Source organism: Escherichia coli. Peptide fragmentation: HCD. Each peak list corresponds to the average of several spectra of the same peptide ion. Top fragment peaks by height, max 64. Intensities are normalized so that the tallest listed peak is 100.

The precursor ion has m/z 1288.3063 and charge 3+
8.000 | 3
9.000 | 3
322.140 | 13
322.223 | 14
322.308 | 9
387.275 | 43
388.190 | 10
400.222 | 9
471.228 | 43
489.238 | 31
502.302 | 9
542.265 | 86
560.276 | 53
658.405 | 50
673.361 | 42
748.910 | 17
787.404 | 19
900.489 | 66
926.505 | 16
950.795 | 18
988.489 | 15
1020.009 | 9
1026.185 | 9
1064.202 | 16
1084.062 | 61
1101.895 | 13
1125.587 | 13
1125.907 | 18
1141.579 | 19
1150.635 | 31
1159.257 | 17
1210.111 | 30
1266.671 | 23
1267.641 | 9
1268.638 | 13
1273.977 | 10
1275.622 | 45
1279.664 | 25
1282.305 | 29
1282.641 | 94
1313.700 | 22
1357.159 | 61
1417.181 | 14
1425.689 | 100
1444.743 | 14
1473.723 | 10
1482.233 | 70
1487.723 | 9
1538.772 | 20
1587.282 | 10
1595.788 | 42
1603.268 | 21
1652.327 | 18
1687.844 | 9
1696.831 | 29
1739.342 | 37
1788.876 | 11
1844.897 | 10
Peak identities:
- y23++, 1425.689
- prec-NH3+++, 1282.641
- b5-H2O, 542.265
- y24++, 1482.233
- b8, 900.489
- y22++, 1357.159
- y18++, 1084.062
- b5, 560.276
- y5, 658.405
- y21++, 1275.622
- b4-H2O, 471.228
- y3, 387.275
- y26++, 1595.788
- b6, 673.361
- b10, 1150.635
- b4, 489.238
- y20++, 1210.111
- prec-H2O+++, 1282.305
- b14, 1696.831
- b11, 1313.700
- b27++, 1603.268
- y25++, 1538.772
- b7, 787.404
- y19++, 1141.579
- y27++, 1652.327
- y13++, 748.910
- y29+++, 1159.257
- b12, 1444.743
- y23-NH3++, 1417.181
- y24-NH3++, 1473.723
- b3, 388.190
- y26-NH3++, 1587.282
- y17++, 1020.009
- TALN internal, 400.222
- y4, 502.302
- y28++, 1687.844
Best match: Q[-17.0265]YITALNIIHYMHDKYSYEASLMALHDRDVIR (prob. 99%)
Modifications: cyclisation to pyroglutamate on Q1; Molecular formula: C174H264N46O50S2; Calculated mass: 3861.8971 Da; Protein match: Formate acetyltransferase 1 (pflB, P09373); Protein positions: 490-521; Residues whose order the peaks leave open: Q1-I3, Y16-E19, A20-D27, V30-R32